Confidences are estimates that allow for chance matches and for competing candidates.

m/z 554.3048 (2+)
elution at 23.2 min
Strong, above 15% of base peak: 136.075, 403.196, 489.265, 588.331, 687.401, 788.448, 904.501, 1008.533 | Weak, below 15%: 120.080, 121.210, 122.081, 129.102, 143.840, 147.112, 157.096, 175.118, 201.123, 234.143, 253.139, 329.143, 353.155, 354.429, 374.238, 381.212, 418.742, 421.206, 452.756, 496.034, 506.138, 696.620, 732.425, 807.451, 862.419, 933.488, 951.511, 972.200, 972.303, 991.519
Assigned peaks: 129.102 = a2 | 136.075 = immonium Y | 147.112 = y1 | 157.096 = b2 | 201.123 = int. TV | 329.143 = int. VDN | 374.238 = y3 | 403.196 = b4-18 | 421.206 = b4 | 489.265 = y4 | 588.331 = y5 | 687.401 = y6 | 788.448 = y7 | 951.511 = y8 | 1008.533 = y9
Candidates: {"VGYTVVDNIK": 0.99}
Modifications: none
Chemical formula: C50H82N12O16
Calculated mass: 1106.5972 Da
Intensity explained: 71%
Cleavages seen: 8 of 9
Protein: Acetyl-CoA synthetase (SS50377_17557, K7R1J6)
Species: Spironucleus salmonicida

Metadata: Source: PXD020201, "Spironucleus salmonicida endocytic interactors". The origin of the sample is Spironucleus salmonicida. Sample details: extract: native anti-HA co-immunoprecipitation eluate. Enzymatic digestion was performed using trypsin. The measurements were made on Orbitrap Fusion Lumos.